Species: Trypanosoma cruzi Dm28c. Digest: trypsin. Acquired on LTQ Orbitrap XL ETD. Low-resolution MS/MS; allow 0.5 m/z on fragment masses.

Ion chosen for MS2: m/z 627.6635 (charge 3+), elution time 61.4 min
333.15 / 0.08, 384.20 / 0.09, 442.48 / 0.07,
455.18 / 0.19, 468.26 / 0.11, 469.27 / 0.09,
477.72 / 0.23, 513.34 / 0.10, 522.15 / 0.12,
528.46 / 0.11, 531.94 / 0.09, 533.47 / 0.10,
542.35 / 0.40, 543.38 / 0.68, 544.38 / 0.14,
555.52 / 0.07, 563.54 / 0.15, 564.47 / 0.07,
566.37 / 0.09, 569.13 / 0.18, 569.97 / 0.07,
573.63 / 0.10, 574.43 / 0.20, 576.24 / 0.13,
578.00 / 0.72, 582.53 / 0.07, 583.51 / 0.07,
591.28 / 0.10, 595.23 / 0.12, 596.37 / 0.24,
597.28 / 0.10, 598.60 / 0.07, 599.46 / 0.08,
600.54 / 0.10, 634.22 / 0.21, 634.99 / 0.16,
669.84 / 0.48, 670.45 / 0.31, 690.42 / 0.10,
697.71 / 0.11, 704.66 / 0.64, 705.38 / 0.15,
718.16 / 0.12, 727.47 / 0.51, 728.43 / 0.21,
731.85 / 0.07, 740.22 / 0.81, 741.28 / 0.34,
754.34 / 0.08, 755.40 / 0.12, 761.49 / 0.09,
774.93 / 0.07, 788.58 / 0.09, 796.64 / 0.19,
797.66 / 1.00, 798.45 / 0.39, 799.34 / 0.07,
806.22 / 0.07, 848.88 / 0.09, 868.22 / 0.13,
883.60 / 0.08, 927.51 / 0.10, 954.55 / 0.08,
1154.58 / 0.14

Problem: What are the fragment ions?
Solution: y_3 +ADK (333.15), y_5 +PI (543.38), y_7 +IA (727.47), y_9 +EA (927.51), b_4 (513.34), b_6 +LQ (754.34), b_7^2+ +E (442.48), b_8 +A (954.55), b_8^2+ (477.72), b_9^2+ +E (542.35), b_10 +A (1154.58), b_10^2+ (578.00), b_11^2+ +I (634.22), b_12^2+ +A (669.84), b_14^2+ +PI (774.93), b_16^2+ +AD (868.22), y_6-H2O (596.37), y_11-H2O^2+ (555.52), y_15-H2O^2+ (806.22), b_9-H2O^2+ (533.47), y_16^2+ or b_7 (883.60), y_5 isotope (544.38), y_6-H2O isotope (597.28), y_7 isotope (728.43)

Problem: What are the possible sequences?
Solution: DHFILQEAEAIAPIADK - 99%